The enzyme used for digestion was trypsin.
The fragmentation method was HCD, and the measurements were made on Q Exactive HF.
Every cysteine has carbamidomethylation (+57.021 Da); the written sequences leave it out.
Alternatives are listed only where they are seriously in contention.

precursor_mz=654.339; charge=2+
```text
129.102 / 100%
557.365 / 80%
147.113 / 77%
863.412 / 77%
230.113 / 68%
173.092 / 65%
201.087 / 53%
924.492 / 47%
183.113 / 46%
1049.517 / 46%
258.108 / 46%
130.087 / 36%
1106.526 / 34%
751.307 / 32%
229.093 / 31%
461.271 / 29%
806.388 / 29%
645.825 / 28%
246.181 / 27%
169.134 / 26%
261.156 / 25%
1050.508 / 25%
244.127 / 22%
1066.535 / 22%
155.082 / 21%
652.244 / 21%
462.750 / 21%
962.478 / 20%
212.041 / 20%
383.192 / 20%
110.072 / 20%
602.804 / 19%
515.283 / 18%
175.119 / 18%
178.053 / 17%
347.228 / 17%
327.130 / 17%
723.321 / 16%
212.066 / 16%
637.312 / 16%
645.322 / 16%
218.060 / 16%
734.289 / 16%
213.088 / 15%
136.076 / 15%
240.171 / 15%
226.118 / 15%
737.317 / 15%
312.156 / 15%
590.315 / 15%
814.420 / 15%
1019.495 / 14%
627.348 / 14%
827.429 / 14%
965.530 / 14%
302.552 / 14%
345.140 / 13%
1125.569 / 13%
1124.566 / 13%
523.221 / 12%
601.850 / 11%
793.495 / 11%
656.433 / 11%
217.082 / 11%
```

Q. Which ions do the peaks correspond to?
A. 147.113 [y1]; 246.181 [y2]; 347.228 [y3]; 557.365 [y5]; 656.433 [y6]; 793.495 [y7]; 229.093 [b2]; 652.244 [b6]; 751.307 [b7]; 129.102 [y1-H2O]; 130.087 [y1-NH3]; 212.066 [b2-NH3]; 734.289 [b7-NH3]; 723.321 [a7]; 645.825 [parent-NH3++]; 110.072 [immonium H]

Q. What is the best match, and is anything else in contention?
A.
- NNNGDHVPLTVK [0.99]

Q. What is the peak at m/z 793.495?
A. The annotation at m/z 793.495 is y7, which stands for the last 7 residues (HVPLTVK), charge 1+.

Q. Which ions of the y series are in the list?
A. y1, y2, y3, y5, y6 and y7.